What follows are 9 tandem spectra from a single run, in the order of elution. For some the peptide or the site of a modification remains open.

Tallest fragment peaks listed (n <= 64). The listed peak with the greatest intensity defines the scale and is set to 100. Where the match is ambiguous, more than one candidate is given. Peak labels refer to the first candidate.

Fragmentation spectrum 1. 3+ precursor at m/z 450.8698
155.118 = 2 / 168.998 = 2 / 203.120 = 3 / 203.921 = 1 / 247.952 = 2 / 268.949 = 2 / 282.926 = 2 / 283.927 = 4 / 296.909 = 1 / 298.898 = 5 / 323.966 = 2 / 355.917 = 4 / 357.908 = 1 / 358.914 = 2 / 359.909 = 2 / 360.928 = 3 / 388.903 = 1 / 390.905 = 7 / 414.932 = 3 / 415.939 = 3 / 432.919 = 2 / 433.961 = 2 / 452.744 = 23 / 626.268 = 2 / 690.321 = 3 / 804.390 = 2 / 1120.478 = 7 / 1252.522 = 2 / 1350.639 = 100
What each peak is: 804.390: y6; 1120.478: y9 +DSN; 626.268: y10^2 +M; 203.120: a2
Call: VMDSNDQEKER
Confidence: 90%
Alternative assignments: none
Molecular formula: C52H87N17O23S | Bonds covered: 3 of 10

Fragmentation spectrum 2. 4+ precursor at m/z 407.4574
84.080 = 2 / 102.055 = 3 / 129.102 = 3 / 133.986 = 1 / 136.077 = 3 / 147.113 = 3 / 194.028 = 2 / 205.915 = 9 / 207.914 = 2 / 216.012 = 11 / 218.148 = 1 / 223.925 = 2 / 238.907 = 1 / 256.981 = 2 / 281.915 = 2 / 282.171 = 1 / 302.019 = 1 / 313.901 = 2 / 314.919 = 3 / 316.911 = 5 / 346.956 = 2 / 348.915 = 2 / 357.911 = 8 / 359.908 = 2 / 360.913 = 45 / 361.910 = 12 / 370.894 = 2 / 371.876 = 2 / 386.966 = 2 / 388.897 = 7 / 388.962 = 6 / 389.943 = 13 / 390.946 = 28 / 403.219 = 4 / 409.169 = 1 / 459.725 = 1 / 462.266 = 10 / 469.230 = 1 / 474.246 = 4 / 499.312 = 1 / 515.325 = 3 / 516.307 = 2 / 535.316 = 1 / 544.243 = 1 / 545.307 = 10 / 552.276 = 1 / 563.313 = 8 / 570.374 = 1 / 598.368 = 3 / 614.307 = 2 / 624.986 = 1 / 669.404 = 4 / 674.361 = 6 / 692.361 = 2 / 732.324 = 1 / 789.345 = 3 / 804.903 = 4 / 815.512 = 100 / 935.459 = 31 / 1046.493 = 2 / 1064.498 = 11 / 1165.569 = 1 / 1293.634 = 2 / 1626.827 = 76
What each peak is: 147.113: y1 +K; 935.459: y10; 1064.498: y11 +E; 462.266: b4; 563.313: b5 +T; 692.361: b6 +E; 129.102: y1-H2O; 459.725: y10-NH3^2; 1046.493: y11-H2O; 545.307: b5-H2O; 674.361: b6-H2O; 552.276: b11-NH3^2; 84.080: Imm-K-NH3; 102.055: Imm-E; 136.077: Imm-Y
Call: KVAYTEGSARGDTSGK
Confidence: 90%
Alternative assignments: none
Molecular formula: C67H111N21O26 | Bonds covered: 4 of 15

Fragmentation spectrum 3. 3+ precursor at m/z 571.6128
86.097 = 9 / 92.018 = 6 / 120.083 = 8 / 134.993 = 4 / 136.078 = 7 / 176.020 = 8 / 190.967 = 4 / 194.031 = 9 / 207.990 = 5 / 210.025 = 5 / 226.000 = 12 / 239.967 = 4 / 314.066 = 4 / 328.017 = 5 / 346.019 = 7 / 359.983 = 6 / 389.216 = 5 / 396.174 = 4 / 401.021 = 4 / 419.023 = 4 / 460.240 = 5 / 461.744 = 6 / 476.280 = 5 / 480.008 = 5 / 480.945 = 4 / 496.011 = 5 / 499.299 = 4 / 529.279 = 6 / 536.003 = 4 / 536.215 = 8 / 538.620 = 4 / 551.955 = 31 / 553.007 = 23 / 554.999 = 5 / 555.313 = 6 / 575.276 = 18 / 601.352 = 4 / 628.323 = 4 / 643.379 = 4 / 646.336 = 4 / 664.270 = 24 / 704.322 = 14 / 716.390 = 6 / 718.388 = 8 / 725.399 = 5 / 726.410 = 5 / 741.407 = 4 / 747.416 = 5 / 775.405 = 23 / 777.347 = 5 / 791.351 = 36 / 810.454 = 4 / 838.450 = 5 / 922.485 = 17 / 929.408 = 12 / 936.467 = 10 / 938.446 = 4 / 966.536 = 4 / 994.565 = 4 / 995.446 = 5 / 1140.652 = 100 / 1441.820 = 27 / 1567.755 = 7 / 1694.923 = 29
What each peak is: 389.216: y3 +DVR; 575.276: y5 +DA; 704.322: y6 +E; 791.351: y7 +S; 396.174: y7^2; 995.446: y9 +GF; 718.388: b6; 775.405: b7 +G; 922.485: b8 +F; 461.744: b8^2; 747.416: a7; 120.083: Imm-F; 136.078: Imm-Y
Call: RPTVTYGFSEDADVR
Confidence: 90%
Alternative assignments: none
Molecular formula: C74H113N21O26 | Bonds covered: 6 of 14

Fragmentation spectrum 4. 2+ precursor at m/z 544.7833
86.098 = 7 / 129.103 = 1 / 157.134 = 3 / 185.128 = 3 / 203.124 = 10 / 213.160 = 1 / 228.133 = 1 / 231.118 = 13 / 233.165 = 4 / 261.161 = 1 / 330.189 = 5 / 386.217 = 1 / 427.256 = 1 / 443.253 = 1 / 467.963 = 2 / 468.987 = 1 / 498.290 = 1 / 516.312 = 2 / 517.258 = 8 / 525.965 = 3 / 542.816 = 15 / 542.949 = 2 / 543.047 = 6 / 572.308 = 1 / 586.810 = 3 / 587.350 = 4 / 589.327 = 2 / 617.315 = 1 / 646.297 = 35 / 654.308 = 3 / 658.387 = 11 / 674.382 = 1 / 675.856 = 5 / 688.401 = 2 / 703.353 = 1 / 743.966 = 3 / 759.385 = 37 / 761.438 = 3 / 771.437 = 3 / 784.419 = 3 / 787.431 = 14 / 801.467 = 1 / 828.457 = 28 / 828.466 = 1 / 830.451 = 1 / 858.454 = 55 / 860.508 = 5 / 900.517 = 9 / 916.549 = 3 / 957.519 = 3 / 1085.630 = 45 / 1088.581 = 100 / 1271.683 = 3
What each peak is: 386.217: y3 +NPR; 517.258: y4 +M; 646.297: y5 +E; 759.385: y6 +I; 858.454: y7 +V; 957.519: y8 +V; 231.118: b2 +MV; 330.189: b3 +V; 572.308: b5 +IE; 703.353: b6 +M; 203.124: a2; 86.098: Imm-L/I
Call: MVVIEMNPR
Confidence: 99%
Alternative assignments: none
Molecular formula: C46H81N13O13S2 | Bonds covered: 6 of 8

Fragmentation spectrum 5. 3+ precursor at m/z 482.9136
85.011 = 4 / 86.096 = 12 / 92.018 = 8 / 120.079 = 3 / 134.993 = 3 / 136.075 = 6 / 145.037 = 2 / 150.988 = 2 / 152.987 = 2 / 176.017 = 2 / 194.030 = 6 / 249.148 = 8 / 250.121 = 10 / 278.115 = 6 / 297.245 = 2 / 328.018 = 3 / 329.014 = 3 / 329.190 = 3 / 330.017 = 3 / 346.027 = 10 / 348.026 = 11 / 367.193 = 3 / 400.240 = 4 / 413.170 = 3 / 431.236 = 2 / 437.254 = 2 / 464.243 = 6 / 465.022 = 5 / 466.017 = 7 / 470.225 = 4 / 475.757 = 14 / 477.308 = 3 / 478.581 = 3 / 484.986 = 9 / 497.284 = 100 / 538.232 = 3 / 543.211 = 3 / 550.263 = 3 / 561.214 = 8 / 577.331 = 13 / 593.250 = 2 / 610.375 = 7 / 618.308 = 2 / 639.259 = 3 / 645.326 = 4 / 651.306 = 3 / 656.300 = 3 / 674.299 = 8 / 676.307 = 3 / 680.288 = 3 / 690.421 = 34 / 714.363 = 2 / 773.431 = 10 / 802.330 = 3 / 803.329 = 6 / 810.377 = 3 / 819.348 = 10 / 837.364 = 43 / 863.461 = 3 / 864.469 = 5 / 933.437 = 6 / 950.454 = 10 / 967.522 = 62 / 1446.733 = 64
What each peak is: 329.190: y3 +GPR; 497.284: y5 +PA; 249.148: y5^2; 610.375: y6 +I; 773.431: y7 +Y; 561.214: b5; 674.299: b6 +I; 837.364: b7 +Y; 950.454: b8 +I; 543.211: b5-H2O; 656.300: b6-H2O; 819.348: b7-H2O; 933.437: b8-NH3; 1446.733: parent; 86.096: Imm-L/I; 136.075: Imm-Y
Call: SETNEIYIPAGPR
Confidence: 90%
Alternative assignments: none
Molecular formula: C63H99N17O22 | Bonds covered: 5 of 12

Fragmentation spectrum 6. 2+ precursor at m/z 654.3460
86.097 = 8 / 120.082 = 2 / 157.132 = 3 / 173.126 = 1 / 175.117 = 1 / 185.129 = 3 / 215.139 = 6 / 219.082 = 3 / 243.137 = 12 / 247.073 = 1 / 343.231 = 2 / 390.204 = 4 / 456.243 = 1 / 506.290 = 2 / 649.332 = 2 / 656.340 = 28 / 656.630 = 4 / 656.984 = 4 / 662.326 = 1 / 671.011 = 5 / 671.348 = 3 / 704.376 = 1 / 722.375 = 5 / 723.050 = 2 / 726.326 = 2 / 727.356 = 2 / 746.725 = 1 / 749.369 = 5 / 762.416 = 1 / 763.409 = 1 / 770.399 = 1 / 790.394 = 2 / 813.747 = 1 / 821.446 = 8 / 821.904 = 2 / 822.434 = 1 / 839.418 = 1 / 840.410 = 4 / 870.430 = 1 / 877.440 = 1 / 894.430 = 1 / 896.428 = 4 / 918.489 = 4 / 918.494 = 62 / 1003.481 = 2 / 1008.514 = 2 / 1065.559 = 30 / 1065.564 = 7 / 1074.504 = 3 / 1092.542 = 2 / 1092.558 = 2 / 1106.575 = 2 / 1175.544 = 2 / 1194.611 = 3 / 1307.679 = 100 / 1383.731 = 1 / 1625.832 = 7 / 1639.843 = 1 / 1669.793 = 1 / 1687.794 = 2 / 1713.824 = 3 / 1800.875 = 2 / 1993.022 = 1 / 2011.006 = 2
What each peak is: 343.231: y3 +PVK; 722.375: y6 +TDY; 821.446: y7 +V; 918.494: y8 +P; 1065.559: y9 +F; 1194.611: y10 +E; 243.137: b2 +IE; 390.204: b3 +F; 215.139: a2; 86.097: Imm-L/I; 120.082: Imm-F
Call: IEFPVTDYPVK
Confidence: 99%
Alternative assignments: none
Molecular formula: C63H94N12O18 | Bonds covered: 6 of 10

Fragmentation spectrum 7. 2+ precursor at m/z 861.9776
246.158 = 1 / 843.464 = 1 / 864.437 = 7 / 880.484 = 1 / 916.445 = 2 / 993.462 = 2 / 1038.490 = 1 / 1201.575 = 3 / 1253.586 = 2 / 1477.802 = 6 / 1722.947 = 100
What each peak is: 246.158: y2 +AR; 843.464: y8; 880.484: b8; 1477.802: b14; 1722.947: parent
Call: VAEVRLPDAQAVLDAR
Confidence: 60%
Alternative assignments: anything else (40%)

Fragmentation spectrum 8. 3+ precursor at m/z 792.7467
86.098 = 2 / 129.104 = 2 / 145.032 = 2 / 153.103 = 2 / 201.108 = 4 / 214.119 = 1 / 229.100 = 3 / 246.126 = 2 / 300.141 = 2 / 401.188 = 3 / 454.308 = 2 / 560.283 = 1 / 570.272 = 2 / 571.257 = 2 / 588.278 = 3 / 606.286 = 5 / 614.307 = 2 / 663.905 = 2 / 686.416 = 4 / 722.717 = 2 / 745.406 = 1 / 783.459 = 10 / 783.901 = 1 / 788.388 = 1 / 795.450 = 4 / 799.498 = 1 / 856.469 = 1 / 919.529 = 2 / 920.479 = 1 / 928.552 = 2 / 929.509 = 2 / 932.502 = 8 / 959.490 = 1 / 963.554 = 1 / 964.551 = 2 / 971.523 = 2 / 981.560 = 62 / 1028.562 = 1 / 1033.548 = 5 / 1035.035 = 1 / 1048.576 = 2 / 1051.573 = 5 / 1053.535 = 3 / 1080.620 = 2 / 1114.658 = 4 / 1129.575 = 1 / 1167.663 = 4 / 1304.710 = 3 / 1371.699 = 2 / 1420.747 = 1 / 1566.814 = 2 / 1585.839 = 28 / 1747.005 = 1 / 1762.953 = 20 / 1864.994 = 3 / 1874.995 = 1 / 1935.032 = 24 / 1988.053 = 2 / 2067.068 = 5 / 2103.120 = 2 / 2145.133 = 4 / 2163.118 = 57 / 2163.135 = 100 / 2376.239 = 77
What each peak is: 919.529: y8; 1048.576: y9 +E; 1304.710: y12 +GAK; 1566.814: y14 +FD; 783.901: y14^2; 1762.953: y16 +PV; 932.502: y17^2 +T; 1935.032: y18 +A; 1033.548: y19^2 +M; 2163.118: y20 +P; 214.119: b3 +GGV; 614.307: b7; 129.104: y1-H2O; 686.416: y6-NH3; 959.490: y18-NH3^2; 2145.133: y20-H2O; 2376.239: parent; 300.141: internal-PMA; 401.188: internal-PMAT; 86.098: Imm-L/I
Call: GGVPMATPVFDGAKESEIKAMLK
Confidence: 90%
Alternative assignments: none
Molecular formula: C105H174N26O32S2 | Bonds covered: 9 of 22

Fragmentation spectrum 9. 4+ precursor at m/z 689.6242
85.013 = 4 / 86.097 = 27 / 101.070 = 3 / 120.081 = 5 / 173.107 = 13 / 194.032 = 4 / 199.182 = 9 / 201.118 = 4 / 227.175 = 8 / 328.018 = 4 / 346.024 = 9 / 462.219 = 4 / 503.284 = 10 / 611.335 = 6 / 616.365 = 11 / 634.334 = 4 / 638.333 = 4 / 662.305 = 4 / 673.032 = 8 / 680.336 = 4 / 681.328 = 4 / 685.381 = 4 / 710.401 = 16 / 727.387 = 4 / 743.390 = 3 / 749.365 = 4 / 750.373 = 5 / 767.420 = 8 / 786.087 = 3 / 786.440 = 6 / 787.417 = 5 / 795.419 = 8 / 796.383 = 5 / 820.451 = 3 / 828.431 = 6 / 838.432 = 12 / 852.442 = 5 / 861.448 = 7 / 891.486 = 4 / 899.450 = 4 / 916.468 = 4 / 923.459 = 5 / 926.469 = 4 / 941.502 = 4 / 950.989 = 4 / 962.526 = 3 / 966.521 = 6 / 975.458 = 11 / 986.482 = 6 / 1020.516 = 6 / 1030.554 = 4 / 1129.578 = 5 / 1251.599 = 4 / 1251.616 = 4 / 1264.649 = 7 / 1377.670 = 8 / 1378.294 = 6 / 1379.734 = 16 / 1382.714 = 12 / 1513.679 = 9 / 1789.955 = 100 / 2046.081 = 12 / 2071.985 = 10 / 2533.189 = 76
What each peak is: 503.284: y5; 616.365: y6 +L; 891.486: y8 +FQ; 962.526: y9 +A; 1789.955: y16; 2046.081: y19 +GAQ; 611.335: b6; 710.401: b7 +V; 767.420: b8 +G; 966.521: b10 +AQ; 727.387: y7-NH3; 838.432: y15-NH3^2; 950.989: y17-NH3^2; 820.451: b9-H2O; 86.097: Imm-L/I; 101.070: Imm-Q; 120.081: Imm-F
Call: ATIDPLVGAQPFQGRELAFQLGLEGK
Confidence: 90%
Alternative assignments: none
Molecular formula: C125H199N33O37 | Bonds covered: 8 of 25

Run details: The sample was prepared from Pseudomonas fluorescens. Pseudomonas fluorescens isolates from an apple packhouse that inhibit Listeria on solid media were profiled by whole-cell lysate proteomics to compare secretion system proteins, especially the type VI secretion system, among strains. Four strains were analysed. Experimental condition: material: cells; medium: BHI broth; time: 24 h growth; extract: whole-cell lysate, tryptic digest. enzyme=trypsin. Spectrometer: TripleTOF 6600.